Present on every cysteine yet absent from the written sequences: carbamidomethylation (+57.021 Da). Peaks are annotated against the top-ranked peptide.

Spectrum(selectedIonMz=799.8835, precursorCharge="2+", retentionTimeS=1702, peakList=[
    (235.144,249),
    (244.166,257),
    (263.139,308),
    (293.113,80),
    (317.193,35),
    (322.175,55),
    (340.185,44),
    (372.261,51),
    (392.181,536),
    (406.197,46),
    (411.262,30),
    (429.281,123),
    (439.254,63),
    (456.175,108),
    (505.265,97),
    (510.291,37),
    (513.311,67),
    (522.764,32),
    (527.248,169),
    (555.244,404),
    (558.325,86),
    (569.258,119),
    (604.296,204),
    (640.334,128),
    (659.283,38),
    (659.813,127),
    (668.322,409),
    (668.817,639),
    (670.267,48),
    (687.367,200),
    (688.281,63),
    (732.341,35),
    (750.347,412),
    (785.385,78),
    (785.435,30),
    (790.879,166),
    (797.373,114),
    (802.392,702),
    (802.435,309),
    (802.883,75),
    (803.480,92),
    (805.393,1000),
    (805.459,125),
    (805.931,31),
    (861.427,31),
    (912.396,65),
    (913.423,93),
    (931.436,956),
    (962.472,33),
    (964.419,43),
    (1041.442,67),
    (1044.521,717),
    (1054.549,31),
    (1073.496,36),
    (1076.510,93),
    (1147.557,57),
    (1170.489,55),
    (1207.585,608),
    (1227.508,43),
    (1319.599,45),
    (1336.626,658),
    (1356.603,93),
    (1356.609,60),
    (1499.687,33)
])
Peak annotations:
244.166: y2+ +PK
372.261: y3+ +K
429.281: y4+ +G
558.325: y5+ +E
687.367: y6+ +E
802.392: y7+ +D
931.436: y8+ +E
1044.521: y9+ +I
522.764: y9++
1207.585: y10+ +Y
604.296: y10++
1336.626: y11+ +E
668.817: y11++
1499.687: y12+ +Y
750.347: y12++
263.139: b2+ +VY
392.181: b3+ +E
555.244: b4+ +Y
797.373: b6+ +IE
912.396: b7+ +D
1041.442: b8+ +E
1170.489: b9+ +E
1227.508: b10+ +G
913.423: y8-H2O+
1319.599: y11-NH3+
659.813: y11-H2O++
235.144: a2+
527.248: a4+
790.879: precursor-H2O++
293.113: YE internal
406.197: EYI internal
456.175: YEY internal
569.258: YEYI internal
Call: VYEYIEDEEGKPK (confidence 99%)
Mass error: +0.8 ppm
Intensity explained: 72%
Backbone bonds with an ion: 11 of 12
Neutral mass: 1597.752 Da
Stretches of unproven order: P12-K13

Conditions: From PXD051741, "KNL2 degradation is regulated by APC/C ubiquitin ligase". The sample was sourced from Arabidopsis thaliana. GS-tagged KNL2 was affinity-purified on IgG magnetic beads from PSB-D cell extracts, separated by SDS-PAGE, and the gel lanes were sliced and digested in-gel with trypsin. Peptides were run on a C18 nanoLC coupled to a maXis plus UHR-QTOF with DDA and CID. The sample: extract: IgG bead affinity purification, in-gel tryptic digest. Proteolytic enzyme: trypsin. The spectra were recorded on maXis.